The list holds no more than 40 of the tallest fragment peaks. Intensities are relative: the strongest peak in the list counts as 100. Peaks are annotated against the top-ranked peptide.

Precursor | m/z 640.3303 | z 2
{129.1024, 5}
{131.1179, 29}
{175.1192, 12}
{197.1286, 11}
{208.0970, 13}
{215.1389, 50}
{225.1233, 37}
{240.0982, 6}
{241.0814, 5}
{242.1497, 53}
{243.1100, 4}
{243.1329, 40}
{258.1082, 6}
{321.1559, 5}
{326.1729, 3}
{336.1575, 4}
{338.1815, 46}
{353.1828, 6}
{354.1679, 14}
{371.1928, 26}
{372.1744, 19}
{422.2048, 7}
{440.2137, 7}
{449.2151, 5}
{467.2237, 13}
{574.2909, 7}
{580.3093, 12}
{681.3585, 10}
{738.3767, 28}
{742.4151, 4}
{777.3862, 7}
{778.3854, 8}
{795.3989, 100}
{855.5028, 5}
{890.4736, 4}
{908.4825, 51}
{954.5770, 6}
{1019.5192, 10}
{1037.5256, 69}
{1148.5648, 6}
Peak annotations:
175.1192 y1
197.1286 int. TL-H2O
215.1389 int. TL
225.1233 b2-NH3
240.0982 int. QE-H2O
242.1497 b2
243.1329 int. EL
258.1082 int. QE
321.1559 y2-NH3
338.1815 y2
353.1828 b3-H2O
354.1679 b3-NH3
371.1928 b3
449.2151 y3-H2O
467.2237 y3
574.2909 y10-H2O^2+
580.3093 y4
681.3585 y5
738.3767 y6
777.3862 y7-H2O
778.3854 y7-H2O M+1
795.3989 y7
890.4736 y8-H2O
908.4825 y8
1019.5192 y9-H2O
1037.5256 y9
1148.5648 y10-NH3
Rank 1: LQELGGTLEYR selected as M+1, possible; else LQ(+0.98)ELGGTLEYR, unlikely
The 1 Da shift has two readings: isotope or deamidation.
Source protein: Thiamine-triphosphatase (THTPA, Q9BU02); Protein's organism: Homo sapiens

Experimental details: Sample organism: Homo sapiens. Peptides were produced with trypsin as the protease. Fragmentation = HCD.